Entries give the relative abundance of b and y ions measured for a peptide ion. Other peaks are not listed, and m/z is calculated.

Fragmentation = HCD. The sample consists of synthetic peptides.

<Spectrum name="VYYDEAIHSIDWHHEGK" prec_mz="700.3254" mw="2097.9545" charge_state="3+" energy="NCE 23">
<mz_values>204.13 263.14 397.19 426.20 470.24 623.29 679.83 715.35 779.87 793.37 837.39 908.40 918.92 948.42 1000.45 1108.52 1245.58 1306.59</mz_values>
<intensity_values>20 240 30 20 20 20 20 30 50 20 180 10 999 20 210 10 10 10</intensity_values>
<ion>"y2" "b2" "y6^2+" "b3" "y4" "y10^2+" "y11^2+" "y12^2+" "y13^2+" "y6" "y14^2+" "y7" "y15^2+" "b15^2+" "y16^2+" "y9" "y10" "b11"</ion>
</Spectrum>

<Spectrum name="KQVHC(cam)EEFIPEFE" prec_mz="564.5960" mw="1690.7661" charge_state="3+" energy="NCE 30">
<mz_values>148.06 295.13 356.23 391.68 456.21 493.29 521.22 529.74 586.28 634.81 653.32 699.33 772.86 911.40 1058.47 1171.56 1397.65</mz_values>
<intensity_values>979 979 30 20 220 50 280 999 959 170 20 270 40 70 260 509 20</intensity_values>
<ion>"y1" "y2" "b3" "b6^2+" "b7^2+" "b4" "y4" "b8^2+" "b9^2+" "b10^2+" "b5" "b11^2+" "b12^2+" "b7" "b8" "b9" "b11"</ion>
</Spectrum>

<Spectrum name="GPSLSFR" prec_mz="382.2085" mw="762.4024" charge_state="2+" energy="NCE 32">
<mz_values>155.08 175.12 242.11 322.19 353.70 409.22 522.30 609.34</mz_values>
<intensity_values>230 160 90 60 70 380 290 999</intensity_values>
<ion>"b2" "y1" "b3" "y2" "y6^2+" "y3" "y4" "y5"</ion>
</Spectrum>

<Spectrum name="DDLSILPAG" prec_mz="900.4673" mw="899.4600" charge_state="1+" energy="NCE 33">
<mz_values>231.06 244.13 344.15 357.21 431.18 544.26 657.35</mz_values>
<intensity_values>125 999 575 400 624 225 50</intensity_values>
<ion>"b2" "y3" "b3" "y4" "b4" "b5" "b6"</ion>
</Spectrum>

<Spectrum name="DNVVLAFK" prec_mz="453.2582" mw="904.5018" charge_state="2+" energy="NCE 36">
<mz_values>147.11 230.08 294.18 329.15 365.22 478.30 577.37 676.44</mz_values>
<intensity_values>470 999 899 120 539 609 370 120</intensity_values>
<ion>"y1" "b2" "y2" "b3" "y3" "y4" "y5" "y6"</ion>
</Spectrum>

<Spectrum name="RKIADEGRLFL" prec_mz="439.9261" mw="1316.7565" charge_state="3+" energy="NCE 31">
<mz_values>132.10 199.65 235.17 279.17 285.20 292.68 357.20 398.29 463.76 469.32 520.30 548.36 584.35 593.84 605.38 713.39 734.42 849.45 920.48 1033.57</mz_values>
<intensity_values>589 60 160 170 190 370 60 150 749 260 529 40 230 999 849 40 639 500 140 20</intensity_values>
<ion>"y1" "b3^2+" "b4^2+" "y2" "b2" "b5^2+" "b6^2+" "b3" "b8^2+" "b4" "b9^2+" "y4" "b5" "b10^2+" "y5" "b6" "y6" "y7" "y8" "y9"</ion>
</Spectrum>

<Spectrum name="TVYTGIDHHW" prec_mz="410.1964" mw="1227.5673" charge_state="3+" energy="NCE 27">
<mz_values>201.12 205.10 297.62 342.16 354.17 382.68 433.20 479.21 514.73 564.27 594.24 707.33 764.35 865.40 1028.46</mz_values>
<intensity_values>400 120 30 260 30 200 430 200 739 70 260 90 999 420 20</intensity_values>
<ion>"b2" "y1" "y4^2+" "y2" "y5^2+" "y6^2+" "y7^2+" "y3" "y8^2+" "y9^2+" "y4" "y5" "y6" "y7" "y8"</ion>
</Spectrum>

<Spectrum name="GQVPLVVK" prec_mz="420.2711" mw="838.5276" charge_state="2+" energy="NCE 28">
<mz_values>147.11 186.09 246.18 278.20 285.16 327.73 345.25 458.33 555.39 654.45</mz_values>
<intensity_values>50 989 90 120 100 20 90 40 999 500</intensity_values>
<ion>"y1" "b2" "y2" "y5^2+" "b3" "y6^2+" "y3" "y4" "y5" "y6"</ion>
</Spectrum>

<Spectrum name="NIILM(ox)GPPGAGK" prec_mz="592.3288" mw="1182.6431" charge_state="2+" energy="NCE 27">
<mz_values>147.11 204.13 228.13 275.17 332.19 341.22 365.68 422.22 429.25 454.30 478.77 526.30 535.31 583.32 601.34 658.36 730.36 843.44 956.52 980.52</mz_values>
<intensity_values>50 120 899 40 40 549 110 120 70 110 290 300 50 689 50 60 619 999 889 50</intensity_values>
<ion>"y1" "y2" "b2" "y3" "y4" "b3" "y8^2+" "y9^2+" "y5" "b4" "y10^2+" "y6" "y11^2+" "y7" "b5" "b6" "y8" "y9" "y10" "b10"</ion>
</Spectrum>